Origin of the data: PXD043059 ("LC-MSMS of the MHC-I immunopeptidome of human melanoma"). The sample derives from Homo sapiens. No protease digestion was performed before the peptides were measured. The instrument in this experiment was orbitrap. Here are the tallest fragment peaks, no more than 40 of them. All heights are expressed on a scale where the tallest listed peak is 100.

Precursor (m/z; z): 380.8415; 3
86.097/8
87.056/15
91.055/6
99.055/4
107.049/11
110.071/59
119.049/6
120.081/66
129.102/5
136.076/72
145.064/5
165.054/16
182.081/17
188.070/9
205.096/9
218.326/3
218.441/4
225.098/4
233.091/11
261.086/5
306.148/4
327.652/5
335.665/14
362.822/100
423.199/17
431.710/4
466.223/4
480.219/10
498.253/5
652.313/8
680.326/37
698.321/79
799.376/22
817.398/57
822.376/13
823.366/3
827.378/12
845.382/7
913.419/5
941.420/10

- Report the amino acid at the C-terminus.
  Y, tyrosine.

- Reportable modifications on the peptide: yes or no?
  No, nothing to report.

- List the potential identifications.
    HSERTSFNY (high, 99%)

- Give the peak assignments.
  698.321 [b6]; 136.076 [imm(Y)]; 120.081 [imm(F)]; 110.071 [imm(H)]; 817.398 [a7]; 182.081 [y1]; 423.199 [b7^2]; 87.056 [imm(N)]; 827.378 [b7-18]; 941.420 [b8-18]; 480.219 [b8^2]; 845.382 [b7]; 225.098 [b2]; 306.148 [b5^2]

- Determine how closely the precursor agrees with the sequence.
  The calculated m/z comes out at 380.8405, for an error of +2.7 ppm.

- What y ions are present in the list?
  y1.

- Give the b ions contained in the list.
  b2, b5, b6, b7 and b8.

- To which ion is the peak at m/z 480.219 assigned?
  The ion at m/z 480.219 is b8^2, corresponding to the first 8 residues (HSERTSFN), charge 2+.